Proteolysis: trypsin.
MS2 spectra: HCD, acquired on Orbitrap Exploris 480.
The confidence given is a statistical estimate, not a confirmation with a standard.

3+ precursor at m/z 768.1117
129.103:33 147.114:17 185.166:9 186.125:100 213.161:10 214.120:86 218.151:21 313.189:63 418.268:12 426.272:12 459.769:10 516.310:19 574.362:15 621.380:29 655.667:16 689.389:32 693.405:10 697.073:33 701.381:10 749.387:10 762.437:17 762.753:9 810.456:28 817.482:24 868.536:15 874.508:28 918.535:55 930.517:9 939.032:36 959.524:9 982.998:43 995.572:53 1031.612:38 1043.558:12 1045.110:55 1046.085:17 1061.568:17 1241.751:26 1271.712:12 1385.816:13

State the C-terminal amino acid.
K (lysine).

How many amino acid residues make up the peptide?
Number of residues: 22.

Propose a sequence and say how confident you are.
NVVIEKSFGSPIITKDGVTVAK - confident

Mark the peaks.
186.125 [a2] | 214.120 [b2] | 313.189 [b3] | 1045.110 [y20^2+] | 918.535 [y9] | 995.572 [y19^2+] | 1031.612 [y10] | 939.032 [y18^2+] | 129.103 [y1-18] | 697.073 [y20^3+] | 689.389 [y7] | 621.380 [y12^2+] | 874.508 [y17^2+] | 810.456 [y16^2+] | 1241.751 [y12] | 817.482 [y8] | 218.151 [y2] | 516.310 [y10^2+] | 1061.568 [b10] | 147.114 [y1] | 762.437 [precursor-17^3+] | 574.362 [y6] | 1385.816 [y14] | 1271.712 [b12] | 426.272 [b4] | 418.268 [y4] | 1043.558 [b10-18] | 693.405 [y14^2+] | 459.769 [y9^2+] | 213.161 [internal-VI] | 185.166 [internal-VI-28] | 930.517 [y18-17^2+]